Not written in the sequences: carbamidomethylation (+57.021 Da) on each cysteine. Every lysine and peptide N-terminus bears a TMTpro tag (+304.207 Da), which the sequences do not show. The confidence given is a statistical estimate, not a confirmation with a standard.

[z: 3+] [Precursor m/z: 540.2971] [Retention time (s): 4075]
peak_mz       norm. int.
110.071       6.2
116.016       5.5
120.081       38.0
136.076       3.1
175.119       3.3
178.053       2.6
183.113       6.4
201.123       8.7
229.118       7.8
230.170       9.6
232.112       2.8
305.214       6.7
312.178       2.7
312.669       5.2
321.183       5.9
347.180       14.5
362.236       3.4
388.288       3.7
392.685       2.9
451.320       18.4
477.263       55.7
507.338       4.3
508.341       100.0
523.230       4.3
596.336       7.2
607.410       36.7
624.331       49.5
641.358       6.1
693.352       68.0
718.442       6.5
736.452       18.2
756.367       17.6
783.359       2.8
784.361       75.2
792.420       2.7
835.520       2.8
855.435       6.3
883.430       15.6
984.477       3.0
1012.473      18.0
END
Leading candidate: GDFCVEVGK - 0.99
Precursor error: +0.8 ppm; Explained intensity: 75%; Cleavages seen: 8 of 8; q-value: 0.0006; Source protein: Nucleoside diphosphate kinase (Ndk3, Q9JIK8); Residues: 121-129
Peak assignments:
120.081	imm(F)
201.123	int(VE-CO)
229.118	int(VE)
305.214	tag ion
362.236	b1
451.320	y1
477.263	b2
508.341	y2
596.336	a3
607.410	y3
624.331	b3
718.442	y4-H2O
736.452	y4
756.367	a4
784.361	b4
835.520	y5
855.435	a5
883.430	b5
984.477	a6
1012.473	b6

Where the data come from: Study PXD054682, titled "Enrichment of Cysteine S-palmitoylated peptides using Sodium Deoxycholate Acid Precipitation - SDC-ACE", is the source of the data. Species listed for the study: Acyrthosiphon pisum and Mus musculus. Enzyme: trypsin. The data were collected using HCD fragmentation.